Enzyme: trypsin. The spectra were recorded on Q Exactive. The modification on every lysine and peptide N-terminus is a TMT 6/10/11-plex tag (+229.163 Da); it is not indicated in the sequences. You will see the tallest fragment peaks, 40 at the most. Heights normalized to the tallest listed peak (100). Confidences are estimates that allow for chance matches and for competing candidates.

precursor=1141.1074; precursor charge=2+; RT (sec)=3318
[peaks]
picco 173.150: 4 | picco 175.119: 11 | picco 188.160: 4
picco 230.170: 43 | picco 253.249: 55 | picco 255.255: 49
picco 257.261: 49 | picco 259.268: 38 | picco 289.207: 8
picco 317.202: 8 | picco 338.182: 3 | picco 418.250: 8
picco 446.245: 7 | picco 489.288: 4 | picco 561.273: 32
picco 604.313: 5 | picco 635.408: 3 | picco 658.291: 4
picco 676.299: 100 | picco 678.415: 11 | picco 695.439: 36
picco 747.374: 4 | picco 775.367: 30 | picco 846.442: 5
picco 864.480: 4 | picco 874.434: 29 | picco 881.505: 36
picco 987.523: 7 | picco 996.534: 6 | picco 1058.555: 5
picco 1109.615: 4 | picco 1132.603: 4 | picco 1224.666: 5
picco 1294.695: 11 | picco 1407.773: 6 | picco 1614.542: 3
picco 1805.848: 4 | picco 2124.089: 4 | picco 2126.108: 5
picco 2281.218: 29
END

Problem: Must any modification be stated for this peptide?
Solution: None.

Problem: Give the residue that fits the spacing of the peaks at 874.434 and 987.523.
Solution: gap=113.089; residue=leucine or isoleucine (L/I); residue mass=113.084

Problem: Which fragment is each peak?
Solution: 175.119 = y1 | 338.182 = y2 | 695.439 = y3 | 881.505 = y5 | 996.534 = y6 | 1109.615 = y7 | 1294.695 = y9 | 1407.773 = y10 | 317.202 = b1 | 446.245 = b2 | 561.273 = b3 | 676.299 = b4 | 775.367 = b5 | 874.434 = b6 | 987.523 = b7 | 1058.555 = b8 | 678.415 = y3-NH3 | 864.480 = y5-NH3 | 658.291 = b4-H2O | 289.207 = a1 | 418.250 = a2 | 747.374 = a5 | 846.442 = a6 | 1132.603 = prec-NH3++ | 2281.218 = prec | 230.170 = cleaved tag

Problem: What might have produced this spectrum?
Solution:
1. SEDDVVIANLDADKYR | 99%